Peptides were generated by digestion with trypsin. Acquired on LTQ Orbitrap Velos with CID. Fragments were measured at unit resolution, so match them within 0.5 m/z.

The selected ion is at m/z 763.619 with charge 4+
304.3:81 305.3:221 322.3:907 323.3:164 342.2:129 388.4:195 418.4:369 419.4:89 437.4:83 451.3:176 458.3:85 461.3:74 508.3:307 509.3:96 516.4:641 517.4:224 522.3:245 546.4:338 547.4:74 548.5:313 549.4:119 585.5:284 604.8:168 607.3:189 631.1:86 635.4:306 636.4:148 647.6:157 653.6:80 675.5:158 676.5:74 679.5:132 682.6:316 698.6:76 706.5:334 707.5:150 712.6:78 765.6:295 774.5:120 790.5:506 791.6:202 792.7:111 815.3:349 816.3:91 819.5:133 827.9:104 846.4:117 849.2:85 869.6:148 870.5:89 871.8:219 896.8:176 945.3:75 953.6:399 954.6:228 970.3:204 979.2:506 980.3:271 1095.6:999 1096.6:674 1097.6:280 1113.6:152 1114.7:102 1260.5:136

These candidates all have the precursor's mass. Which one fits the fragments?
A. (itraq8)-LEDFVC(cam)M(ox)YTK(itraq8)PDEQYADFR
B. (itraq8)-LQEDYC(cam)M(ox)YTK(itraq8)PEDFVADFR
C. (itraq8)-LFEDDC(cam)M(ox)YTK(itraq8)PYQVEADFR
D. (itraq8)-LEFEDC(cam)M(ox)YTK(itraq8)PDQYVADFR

Choice B, (itraq8)-LQEDYC(cam)M(ox)YTK(itraq8)PEDFVADFR.

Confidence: 99%
Interpreted peaks: y2+ at 322.3, y3+ at 437.4, y4+ at 508.3, y5+ at 607.3, y7+ at 869.6, y9+ at 1095.6, y9++ at 548.5, y11++ at 815.3, y12++ at 896.8, b1+ at 418.4, b2+ at 546.4, b3+ at 675.5, b4+ at 790.5, b5+ at 953.6, b6+ at 1113.6, b7+ at 1260.5, b8++ at 712.6, b10++ at 979.2, y5++ or y2-H2O+ at 304.3, y13++ or b10-H2O++ at 970.3, b1+ iso1 at 419.4, y4+ iso1 at 509.3, b2+ iso1 at 547.4, b3+ iso1 at 676.5, b4+ iso1 at 791.6, y7+ iso1 at 870.5, b5+ iso1 at 954.6, y9+ iso1 at 1096.6, b6+ iso1 at 1114.7